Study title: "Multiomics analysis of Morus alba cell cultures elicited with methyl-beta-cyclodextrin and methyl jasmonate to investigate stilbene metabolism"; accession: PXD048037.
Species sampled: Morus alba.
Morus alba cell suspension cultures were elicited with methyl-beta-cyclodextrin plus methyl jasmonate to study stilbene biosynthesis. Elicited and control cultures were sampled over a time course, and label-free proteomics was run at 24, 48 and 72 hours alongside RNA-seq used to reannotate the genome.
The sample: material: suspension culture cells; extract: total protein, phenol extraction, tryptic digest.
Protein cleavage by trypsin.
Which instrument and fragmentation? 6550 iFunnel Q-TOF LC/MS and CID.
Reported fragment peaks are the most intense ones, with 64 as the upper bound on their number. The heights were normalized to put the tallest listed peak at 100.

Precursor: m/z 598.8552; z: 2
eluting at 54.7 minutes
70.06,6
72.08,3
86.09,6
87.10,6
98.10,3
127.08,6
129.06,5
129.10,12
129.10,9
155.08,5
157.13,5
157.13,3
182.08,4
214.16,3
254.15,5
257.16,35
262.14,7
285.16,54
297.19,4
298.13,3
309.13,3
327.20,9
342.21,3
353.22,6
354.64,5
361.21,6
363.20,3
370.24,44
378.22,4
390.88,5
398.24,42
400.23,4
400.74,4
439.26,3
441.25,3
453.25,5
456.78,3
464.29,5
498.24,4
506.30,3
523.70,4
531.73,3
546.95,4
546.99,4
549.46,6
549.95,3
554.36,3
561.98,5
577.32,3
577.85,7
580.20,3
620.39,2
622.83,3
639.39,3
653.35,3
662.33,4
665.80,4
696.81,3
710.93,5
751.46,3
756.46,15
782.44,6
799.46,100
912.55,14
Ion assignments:
262.14	y2 +DK
361.21	y3 +V
799.46	y7
400.23	y7(2+)
912.55	y8 +L
456.78	y8(2+)
129.06	b2 +AG
285.16	b4 +GV
398.24	b5 +L
129.10	y1-H2O
782.44	y7-NH3
257.16	a4
370.24	a5
327.20	internal-GGVL
70.06	immonium P
72.08	immonium V
86.09	immonium L/I
Top candidate: AGGVLPGIK(carb)VDK, probability 0.40; else other, probability 0.60